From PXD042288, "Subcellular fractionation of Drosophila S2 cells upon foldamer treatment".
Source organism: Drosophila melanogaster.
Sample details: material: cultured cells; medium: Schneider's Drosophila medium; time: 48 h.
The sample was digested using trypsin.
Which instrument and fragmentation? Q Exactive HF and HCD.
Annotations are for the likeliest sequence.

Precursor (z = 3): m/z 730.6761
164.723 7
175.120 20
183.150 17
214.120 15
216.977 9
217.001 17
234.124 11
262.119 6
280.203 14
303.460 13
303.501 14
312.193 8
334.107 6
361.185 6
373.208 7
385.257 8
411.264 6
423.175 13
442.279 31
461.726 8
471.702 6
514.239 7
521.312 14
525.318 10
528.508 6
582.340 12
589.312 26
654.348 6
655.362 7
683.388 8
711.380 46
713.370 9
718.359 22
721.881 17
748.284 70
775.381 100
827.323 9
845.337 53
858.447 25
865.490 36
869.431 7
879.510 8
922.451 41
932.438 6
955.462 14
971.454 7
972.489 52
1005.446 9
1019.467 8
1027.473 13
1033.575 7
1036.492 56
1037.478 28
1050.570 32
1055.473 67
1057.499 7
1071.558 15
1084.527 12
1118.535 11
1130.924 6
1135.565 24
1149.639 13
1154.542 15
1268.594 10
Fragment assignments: [(175.120, "y1"), (385.257, "y3"), (442.279, "y4"), (589.312, "y5"), (718.359, "y6"), (775.381, "y7"), (922.451, "y8"), (461.726, "y8++"), (1036.492, "y9"), (1135.565, "y10"), (721.881, "y13++"), (748.284, "b7"), (845.337, "b8"), (1055.473, "b10"), (1154.542, "b11"), (1268.594, "b12"), (525.318, "y5-CH4SO"), (711.380, "y7-CH4SO"), (858.447, "y8-CH4SO"), (972.489, "y9-CH4SO"), (1019.467, "y9-NH3"), (1071.558, "y10-CH4SO"), (1118.535, "y10-NH3"), (713.370, "y13-NH3++"), (827.323, "b8-H2O"), (1037.478, "b10-H2O"), (214.120, "internal VN"), (234.124, "internal NF-CO"), (262.119, "internal NF"), (334.107, "internal GEM[Oxidation]"), (521.312, "internal PPIVN")]
Peptide candidates:
  VGEGEM[Oxidation]EPPIVNFGEM[Oxidation]GPIR | confident, 99%
PTMs: oxidation on M6 and oxidation on M16 | Theoretical neutral mass: 2189.0133 Da | Error: -3.1 ppm | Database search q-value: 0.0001 | Protein's organism: Drosophila melanogaster | Measured neutral mass: 2189.006 Da | Residues the ladder does not order: V1-E7, P9-I10, P18-I19